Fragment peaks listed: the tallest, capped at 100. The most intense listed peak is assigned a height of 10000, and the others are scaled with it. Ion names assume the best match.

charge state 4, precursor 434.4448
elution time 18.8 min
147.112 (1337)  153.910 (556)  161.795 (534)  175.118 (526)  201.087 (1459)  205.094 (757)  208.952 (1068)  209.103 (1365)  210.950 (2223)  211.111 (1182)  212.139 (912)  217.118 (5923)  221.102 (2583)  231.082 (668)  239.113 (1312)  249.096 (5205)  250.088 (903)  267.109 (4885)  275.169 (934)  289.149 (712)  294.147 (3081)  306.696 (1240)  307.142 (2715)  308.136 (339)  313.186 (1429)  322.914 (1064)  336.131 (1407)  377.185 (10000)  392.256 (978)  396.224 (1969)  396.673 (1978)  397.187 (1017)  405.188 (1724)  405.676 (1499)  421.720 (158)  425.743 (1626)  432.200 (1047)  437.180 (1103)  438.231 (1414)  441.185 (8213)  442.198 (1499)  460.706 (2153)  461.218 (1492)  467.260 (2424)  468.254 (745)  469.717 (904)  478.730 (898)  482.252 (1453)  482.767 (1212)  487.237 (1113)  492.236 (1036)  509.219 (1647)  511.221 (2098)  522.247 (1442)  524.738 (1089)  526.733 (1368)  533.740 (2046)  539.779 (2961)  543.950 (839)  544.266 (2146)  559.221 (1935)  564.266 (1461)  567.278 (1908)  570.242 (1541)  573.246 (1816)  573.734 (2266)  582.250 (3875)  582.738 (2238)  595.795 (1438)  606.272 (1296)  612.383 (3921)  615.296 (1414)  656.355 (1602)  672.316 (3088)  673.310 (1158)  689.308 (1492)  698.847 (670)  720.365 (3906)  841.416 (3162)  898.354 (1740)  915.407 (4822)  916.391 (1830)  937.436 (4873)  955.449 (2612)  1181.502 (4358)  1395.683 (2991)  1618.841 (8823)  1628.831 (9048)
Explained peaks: 147.11 (y1) | 294.15 (y2) | 441.19 (y3) | 461.22 (y12^3) | 267.11 (b2) | 405.68 (b7^2) | 469.72 (b9^2) | 533.74 (b10^2) | 1181.50 (b11) | 432.20 (b12^3) | 377.19 (y3-CH4SO) | 249.10 (b2-H2O) | 336.13 (b3-H2O) | 437.18 (b4-H2O) | 396.67 (b7-H2O^2) | 460.71 (b9-H2O^2) | 524.74 (b10-H2O^2) | 582.25 (b11-H2O^2) | 582.74 (b11-NH3^2) | 239.11 (a2)
Proposed sequence: EHSTFAHAGQDLM[+15.9949]M[+15.9949]K
Reliability: 99%
Not ruled out: none
Calculated monoisotopic mass: 1733.7501 Da
Error: -0.0 ppm
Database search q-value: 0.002
From protein: DnaJ-like-2, isoform A (Droj2, Q9VFV9)
Organism: Drosophila melanogaster

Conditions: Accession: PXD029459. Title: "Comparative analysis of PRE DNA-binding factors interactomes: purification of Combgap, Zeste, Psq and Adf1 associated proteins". The sample material stems from Drosophila melanogaster. Experimental condition: strain: S2 cells; material: nuclear extract; extract: immunoprecipitation eluate. Digested with trypsin. The measurements were made on Orbitrap Fusion Lumos.